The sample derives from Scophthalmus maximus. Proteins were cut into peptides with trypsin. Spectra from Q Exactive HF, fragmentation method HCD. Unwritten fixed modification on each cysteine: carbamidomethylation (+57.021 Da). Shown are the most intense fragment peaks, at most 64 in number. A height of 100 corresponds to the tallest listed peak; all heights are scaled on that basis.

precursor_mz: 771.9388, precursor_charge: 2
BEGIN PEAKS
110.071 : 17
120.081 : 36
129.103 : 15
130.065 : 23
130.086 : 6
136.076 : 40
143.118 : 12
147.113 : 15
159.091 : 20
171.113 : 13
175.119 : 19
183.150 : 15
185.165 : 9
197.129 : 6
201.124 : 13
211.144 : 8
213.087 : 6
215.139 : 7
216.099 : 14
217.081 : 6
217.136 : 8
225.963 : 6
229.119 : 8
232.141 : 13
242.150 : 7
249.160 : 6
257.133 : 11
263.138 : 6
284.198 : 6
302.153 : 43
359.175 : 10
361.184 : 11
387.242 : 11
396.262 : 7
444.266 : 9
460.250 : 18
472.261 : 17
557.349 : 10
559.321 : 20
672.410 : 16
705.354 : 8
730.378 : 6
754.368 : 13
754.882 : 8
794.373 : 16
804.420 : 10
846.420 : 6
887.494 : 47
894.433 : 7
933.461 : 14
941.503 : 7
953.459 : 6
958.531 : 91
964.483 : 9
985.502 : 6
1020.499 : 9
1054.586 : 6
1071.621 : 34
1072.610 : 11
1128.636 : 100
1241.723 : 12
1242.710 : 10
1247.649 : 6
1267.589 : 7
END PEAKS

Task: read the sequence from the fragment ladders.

The precursor at m/z 771.9388 with charge 2+ has a neutral mass of 1541.863 Da.

y ladder as read from the C-terminus, with water plus a proton (19.018) as the base:
y1 175.119: +156.101 = R
y2 232.141: +57.022 = G
y3 361.184: +129.043 = E
y4 460.250: +99.066 = V
y5 559.321: +99.071 = V
y6 672.410: +113.089 = L/I
y8 887.494: +215.084 = a gap that may be N + T, or Q + S (this step gives no order)
y9 958.531: +71.037 = A
y10 1071.621: +113.090 = L/I
y11 1128.636: +57.015 = G
y12 1241.723: +113.087 = L/I
Delta mass, final y ion to intact peptide (MH+): 301.15 = an open gap

b ions read from the N-terminal end; the starting point is a proton (1.007):
b2 171.113: +170.106 = a gap that may be A + V, or G + L/I (this step gives no order)
b3 302.153: +131.040 = M
b5 472.261: +170.108 = a gap that may be A + V, or G + L/I (this step gives no order)

Reading, N- to C-terminus: <gap 170.106>MLGLA<gap 215.084>LVVEGR (unresolved stretches are given as masses). L stands for leucine or isoleucine, which have the same mass.

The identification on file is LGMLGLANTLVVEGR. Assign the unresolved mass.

LG weighs 170.106, for the gap of 170.106.
NT weighs 215.091, for the gap of 215.084.
Peptide mass: 1541.860 Da (calculated).

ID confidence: confident, 99%
Annotated peaks: 1128.636 -> y11; 958.531 -> y9; 887.494 -> y8; 302.153 -> b3; 1071.621 -> y10; 559.321 -> y5; 175.119 -> y1; 460.250 -> y4; 472.261 -> b5; 672.410 -> y6; 216.099 -> int NT; 171.113 -> b2; 232.141 -> y2; 201.124 -> int VE-CO; 1241.723 -> y12; 143.118 -> a2; 361.184 -> y3; 359.175 -> int GMLG; 444.266 -> a5; 229.119 -> int VE; 242.150 -> int GLA; 941.503 -> y9-NH3; 215.139 -> int TL; 284.198 -> int LGL; 1054.586 -> y10-NH3; 197.129 -> int TL-H2O